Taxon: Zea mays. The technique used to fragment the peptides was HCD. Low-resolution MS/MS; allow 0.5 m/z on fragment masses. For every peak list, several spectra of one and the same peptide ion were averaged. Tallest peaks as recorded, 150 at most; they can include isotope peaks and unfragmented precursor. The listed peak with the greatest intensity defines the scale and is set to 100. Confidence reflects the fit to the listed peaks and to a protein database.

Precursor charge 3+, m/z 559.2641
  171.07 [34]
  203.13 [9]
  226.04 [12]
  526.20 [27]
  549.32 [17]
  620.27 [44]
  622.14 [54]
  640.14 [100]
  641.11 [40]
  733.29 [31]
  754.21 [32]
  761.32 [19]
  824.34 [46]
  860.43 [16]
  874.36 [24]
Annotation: [(824.34, "y7"), (526.20, "b5"), (640.14, "b6"), (622.14, "b6-H2O"), (641.11, "b6 iso1")]
ID: DHADSNIVIM(+15.99)M(+15.99)VGNK
Posterior probability: 0.60
Other possibilities: another sequence or form (confidence 0.40)